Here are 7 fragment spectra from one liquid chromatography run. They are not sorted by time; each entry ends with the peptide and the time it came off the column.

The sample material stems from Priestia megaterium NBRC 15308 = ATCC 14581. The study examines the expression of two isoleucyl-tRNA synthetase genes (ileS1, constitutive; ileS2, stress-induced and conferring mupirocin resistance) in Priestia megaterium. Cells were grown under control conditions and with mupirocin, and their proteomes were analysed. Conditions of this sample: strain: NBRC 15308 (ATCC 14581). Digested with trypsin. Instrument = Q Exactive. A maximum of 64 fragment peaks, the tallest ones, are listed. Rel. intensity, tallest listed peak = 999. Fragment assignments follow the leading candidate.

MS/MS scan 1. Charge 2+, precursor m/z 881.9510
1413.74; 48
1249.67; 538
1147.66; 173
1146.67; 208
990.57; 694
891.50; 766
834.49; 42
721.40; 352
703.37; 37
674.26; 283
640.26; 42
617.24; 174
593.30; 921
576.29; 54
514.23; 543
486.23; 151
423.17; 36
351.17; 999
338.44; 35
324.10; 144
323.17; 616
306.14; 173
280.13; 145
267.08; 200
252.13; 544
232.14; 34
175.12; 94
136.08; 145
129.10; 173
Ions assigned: 175.12: y1 +R, 232.14: y2 +G, 593.30: y5 +PTY, 721.40: y6 +K, 891.50: y8 +GL, 990.57: y9 +V, 1146.67: y11 +GV, 1249.67: y12 +C, 280.13: b3 +[Gln->pyro-Glu]-QPA, 351.17: b4 +A, 514.23: b5 +Y, 617.24: b6 +C, 674.26: b7 +G, 252.13: a3, 323.17: a4, 486.23: a5, 267.08: int YC, 306.14: int AAY, 324.10: int YCG, 423.17: int YCGV, 136.08: imm Y
Putative peptide: [Gln->pyro-Glu]-QPAAYCGVVGLKPTYGR
Confidence: 0.99
RT: 77.2 min

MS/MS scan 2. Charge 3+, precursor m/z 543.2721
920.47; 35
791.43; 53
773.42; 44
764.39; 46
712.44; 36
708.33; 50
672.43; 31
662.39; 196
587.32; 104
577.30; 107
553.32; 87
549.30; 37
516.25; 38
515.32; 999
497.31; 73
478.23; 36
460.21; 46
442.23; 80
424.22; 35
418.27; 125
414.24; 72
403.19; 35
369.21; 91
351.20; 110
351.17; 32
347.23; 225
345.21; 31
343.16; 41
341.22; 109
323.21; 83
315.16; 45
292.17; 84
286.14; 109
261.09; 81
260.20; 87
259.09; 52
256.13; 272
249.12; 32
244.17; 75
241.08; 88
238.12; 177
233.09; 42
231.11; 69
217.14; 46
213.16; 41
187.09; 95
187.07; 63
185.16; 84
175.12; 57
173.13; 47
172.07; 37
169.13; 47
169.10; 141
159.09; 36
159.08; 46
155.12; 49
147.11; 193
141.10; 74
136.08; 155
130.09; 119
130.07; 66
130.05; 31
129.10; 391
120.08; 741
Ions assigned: 147.11: y1 +K, 260.20: y2 +L, 347.23: y3 +S, 418.27: y4 +A, 515.32: y5 +P, 662.39: y6 +F, 791.43: y7 +E, 920.47: y8 +E, 292.17: b2 +YK, 478.23: b4 +GE, 577.30: b5 +V, 708.33: b6 +M, 129.10: y1-18, 130.09: y1-17, 497.31: y5-18, 773.42: y7-18, 460.21: b4-18, 549.30: a5, 141.10: int PA-28, 159.08: int AS, 169.10: int PA, 187.07: int GE, 231.11: int VM, 233.09: int ME-28, 238.12: int PAS-18, 241.08: int EE-18, 256.13: int PAS, 259.09: int EE, 261.09: int ME, 286.14: int GEV, 315.16: int KGE, 369.21: int PASL, 414.24: int KGEV, 120.08: imm F, 136.08: imm Y
Putative peptide: YKGEVMEEFPASLK
Confidence: 0.99
RT: 54.3 min

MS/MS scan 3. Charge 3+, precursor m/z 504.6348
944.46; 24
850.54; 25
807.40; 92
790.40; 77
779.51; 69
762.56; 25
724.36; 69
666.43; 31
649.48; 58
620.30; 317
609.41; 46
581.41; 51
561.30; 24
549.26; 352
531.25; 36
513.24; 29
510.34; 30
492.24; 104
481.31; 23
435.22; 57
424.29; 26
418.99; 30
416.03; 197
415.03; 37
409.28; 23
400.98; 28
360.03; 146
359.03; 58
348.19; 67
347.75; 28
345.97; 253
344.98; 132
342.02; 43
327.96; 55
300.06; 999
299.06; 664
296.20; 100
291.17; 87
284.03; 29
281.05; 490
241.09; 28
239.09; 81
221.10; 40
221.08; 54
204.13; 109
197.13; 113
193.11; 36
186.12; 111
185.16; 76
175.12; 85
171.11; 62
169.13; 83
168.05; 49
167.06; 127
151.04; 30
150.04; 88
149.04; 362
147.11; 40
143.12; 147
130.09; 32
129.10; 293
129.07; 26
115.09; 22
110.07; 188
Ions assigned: 147.11: y1 +K, 204.13: y2 +G, 291.17: y3 +S, 348.19: y4 +G, 435.22: y5 +S, 492.24: y6 +G, 549.26: y7 +G, 620.30: y8 +A, 790.40: y10 +GI, 186.12: b2 +GK, 510.34: b5 +KPV, 609.41: b6 +V, 779.51: b8 +IG, 129.10: y1-18, 130.09: y1-17, 531.25: y7-18, 581.41: a6, 296.20: int PVV, 409.28: int PVVI, 424.29: int KPVV
Putative peptide: GKKPVVIGIAGGSGSGK
Confidence: 0.99
RT: 16.4 min

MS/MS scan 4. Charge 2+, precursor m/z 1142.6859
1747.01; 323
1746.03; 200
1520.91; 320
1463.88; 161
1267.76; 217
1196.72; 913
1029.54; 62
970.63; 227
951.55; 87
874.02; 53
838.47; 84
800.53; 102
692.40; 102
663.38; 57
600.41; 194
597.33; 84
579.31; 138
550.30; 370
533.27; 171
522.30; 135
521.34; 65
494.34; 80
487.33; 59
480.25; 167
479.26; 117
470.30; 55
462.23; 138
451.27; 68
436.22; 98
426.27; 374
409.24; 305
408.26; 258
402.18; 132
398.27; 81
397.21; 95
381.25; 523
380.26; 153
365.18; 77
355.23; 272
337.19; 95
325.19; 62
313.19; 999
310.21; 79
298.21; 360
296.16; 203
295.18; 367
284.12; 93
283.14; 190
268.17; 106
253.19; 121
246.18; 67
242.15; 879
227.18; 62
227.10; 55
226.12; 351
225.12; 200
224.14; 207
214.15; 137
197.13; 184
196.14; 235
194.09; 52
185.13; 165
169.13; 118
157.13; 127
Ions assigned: 246.18: y2 +VK, 487.33: y4 +QL, 600.41: y5 +L, 800.53: y7 +TV, 970.63: y9 +GL, 1196.72: y11 +PE, 1267.76: y12 +A, 1463.88: y14 +PV, 1520.91: y15 +G, 1746.03: y17 +PQ, 242.15: b2 +QL, 313.19: b3 +A, 426.27: b4 +I, 470.30: y4-17, 224.14: b2-18, 225.12: b2-17, 295.18: b3-18, 296.16: b3-17, 408.26: b4-18, 409.24: b4-17, 521.34: b5-18, 214.15: a2, 398.27: a4, 157.13: int LA-28, 169.13: int PV-28, 185.13: int LA, 197.13: int PV, 226.12: int PQ, 227.10: int PE, 227.18: int IL, 268.17: int PVA, 283.14: int PQG, 284.12: int PEG, 298.21: int LAI, 325.19: int GPVA, 355.23: int LQL, 397.21: int VAPE, 479.26: int PQGPV, 550.30: int PQGPVA, 597.33: int PEGLTV
Putative peptide: QLAILPQGPVAPEGLTVLQLVK
Confidence: 0.99
RT: 103.6 min

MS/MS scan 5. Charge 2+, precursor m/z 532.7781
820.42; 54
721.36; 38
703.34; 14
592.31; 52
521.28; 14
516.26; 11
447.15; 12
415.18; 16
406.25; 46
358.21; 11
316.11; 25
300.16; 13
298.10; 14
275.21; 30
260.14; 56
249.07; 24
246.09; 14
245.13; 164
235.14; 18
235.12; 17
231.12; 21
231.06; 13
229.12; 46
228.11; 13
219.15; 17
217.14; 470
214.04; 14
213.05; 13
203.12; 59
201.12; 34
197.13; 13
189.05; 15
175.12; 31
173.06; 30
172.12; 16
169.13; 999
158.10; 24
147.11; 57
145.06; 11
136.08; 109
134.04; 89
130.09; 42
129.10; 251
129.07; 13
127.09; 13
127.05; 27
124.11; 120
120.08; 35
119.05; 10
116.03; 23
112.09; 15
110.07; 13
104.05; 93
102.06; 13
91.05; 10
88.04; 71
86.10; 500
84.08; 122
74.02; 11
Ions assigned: 147.11: y1 +K, 275.21: y2 +K, 406.25: y3 +M, 521.28: y4 +D, 592.31: y5 +A, 721.36: y6 +E, 820.42: y7 +V, 245.13: b2 +IM, 129.10: y1-18, 130.09: y1-17, 703.34: y6-18, 217.14: a2, 298.10: int EAD-18, 300.16: int VEA, 316.11: int EAD, 415.18: int VEAD, 84.08: imm K-17, 86.10: imm L/I, 88.04: imm D, 102.06: imm E, 104.05: imm M
Putative peptide: IMVEADMKK
Confidence: 0.99
RT: 20.2 min

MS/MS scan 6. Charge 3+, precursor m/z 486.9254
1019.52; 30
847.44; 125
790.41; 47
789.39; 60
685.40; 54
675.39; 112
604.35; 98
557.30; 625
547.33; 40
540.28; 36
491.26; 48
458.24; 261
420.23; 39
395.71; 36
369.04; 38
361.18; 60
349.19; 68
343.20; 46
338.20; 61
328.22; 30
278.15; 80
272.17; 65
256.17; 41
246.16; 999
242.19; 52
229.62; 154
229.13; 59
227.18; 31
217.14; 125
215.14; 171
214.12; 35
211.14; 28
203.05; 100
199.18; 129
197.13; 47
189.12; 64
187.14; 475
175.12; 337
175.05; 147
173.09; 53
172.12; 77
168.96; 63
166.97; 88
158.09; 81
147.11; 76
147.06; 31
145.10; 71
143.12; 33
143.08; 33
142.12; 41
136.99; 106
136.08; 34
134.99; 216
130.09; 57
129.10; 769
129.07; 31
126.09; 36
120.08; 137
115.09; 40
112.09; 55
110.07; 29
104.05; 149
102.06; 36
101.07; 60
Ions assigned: 175.12: y1 +R, 246.16: y2 +A, 361.18: y3 +D, 458.24: y4 +P, 229.62: y4^2, 557.30: y5 +V, 789.39: b7, 158.09: y1-17, 229.13: y2-17, 540.28: y5-17, 102.06: imm E, 104.05: imm M, 112.09: imm R-17
Putative peptide: KAEEISMLVPDAR
Confidence: 0.99
RT: 49.1 min

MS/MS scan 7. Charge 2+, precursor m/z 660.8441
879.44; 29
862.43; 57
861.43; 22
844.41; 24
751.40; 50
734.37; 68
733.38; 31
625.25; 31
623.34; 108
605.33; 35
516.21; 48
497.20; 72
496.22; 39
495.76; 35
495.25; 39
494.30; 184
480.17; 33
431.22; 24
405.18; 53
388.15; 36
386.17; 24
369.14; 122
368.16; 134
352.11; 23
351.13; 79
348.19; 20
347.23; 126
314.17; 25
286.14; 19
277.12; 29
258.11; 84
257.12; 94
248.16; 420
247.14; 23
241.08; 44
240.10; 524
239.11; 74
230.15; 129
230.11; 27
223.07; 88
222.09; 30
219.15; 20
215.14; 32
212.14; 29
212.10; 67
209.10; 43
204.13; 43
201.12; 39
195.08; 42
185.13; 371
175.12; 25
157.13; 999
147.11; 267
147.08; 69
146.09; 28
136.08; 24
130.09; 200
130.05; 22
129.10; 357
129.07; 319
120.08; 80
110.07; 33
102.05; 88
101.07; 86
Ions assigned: 147.11: y1 +K, 248.16: y2 +T, 347.23: y3 +V, 494.30: y4 +F, 623.34: y5 +E, 751.40: y6 +Q, 185.13: b2 +AL, 314.17: b3 +E, 129.10: y1-18, 130.09: y1-17, 230.15: y2-18, 605.33: y5-18, 733.38: y6-18, 734.37: y6-17, 862.43: y7-17, 431.22: y7-18^2, 495.25: y8-18^2, 157.13: a2, 201.12: int VT, 219.15: int FV-28, 230.11: int EQ-28, 240.10: int EQ-18, 247.14: int FV, 257.12: int QQ, 258.11: int EQ, 277.12: int EF, 348.19: int FVT, 368.16: int EQQ-18, 386.17: int EQQ, 405.18: int QEF, 101.07: imm Q, 102.05: imm E, 120.08: imm F
Putative peptide: ALEQQQEFVTK
Confidence: 0.99
RT: 29.3 min